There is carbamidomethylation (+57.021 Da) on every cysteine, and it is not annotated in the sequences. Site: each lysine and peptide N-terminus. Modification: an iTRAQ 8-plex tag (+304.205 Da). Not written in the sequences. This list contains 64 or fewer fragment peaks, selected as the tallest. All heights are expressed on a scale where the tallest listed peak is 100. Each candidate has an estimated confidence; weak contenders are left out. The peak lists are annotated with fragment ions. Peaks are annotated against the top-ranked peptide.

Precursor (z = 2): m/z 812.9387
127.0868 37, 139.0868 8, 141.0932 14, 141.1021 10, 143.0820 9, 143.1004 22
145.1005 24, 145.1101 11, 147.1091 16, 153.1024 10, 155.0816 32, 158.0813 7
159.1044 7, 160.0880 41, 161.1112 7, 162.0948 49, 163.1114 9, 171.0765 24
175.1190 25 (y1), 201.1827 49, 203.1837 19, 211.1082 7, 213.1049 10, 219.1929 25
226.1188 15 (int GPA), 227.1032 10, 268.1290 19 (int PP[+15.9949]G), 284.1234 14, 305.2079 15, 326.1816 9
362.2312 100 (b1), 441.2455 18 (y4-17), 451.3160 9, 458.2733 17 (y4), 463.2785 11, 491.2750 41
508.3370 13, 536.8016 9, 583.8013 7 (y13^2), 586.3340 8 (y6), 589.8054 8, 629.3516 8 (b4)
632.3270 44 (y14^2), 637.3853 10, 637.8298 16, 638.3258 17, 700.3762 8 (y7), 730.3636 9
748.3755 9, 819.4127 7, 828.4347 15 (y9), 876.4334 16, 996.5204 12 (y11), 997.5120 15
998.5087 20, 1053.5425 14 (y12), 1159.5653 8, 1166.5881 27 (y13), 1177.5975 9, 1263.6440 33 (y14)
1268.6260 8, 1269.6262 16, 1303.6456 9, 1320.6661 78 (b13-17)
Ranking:
  GPP[+15.9949]GPAGANGAP[+15.9949]GLR (medium)

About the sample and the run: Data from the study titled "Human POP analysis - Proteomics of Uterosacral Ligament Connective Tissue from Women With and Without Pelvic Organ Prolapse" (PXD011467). Derived from Homo sapiens. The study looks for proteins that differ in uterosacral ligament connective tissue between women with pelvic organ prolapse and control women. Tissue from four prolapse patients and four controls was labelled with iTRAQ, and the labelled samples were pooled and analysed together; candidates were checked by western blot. Experimental condition: material: uterosacral ligament connective tissue. Proteolysis was carried out with trypsin. Spectrometer: Q Exactive.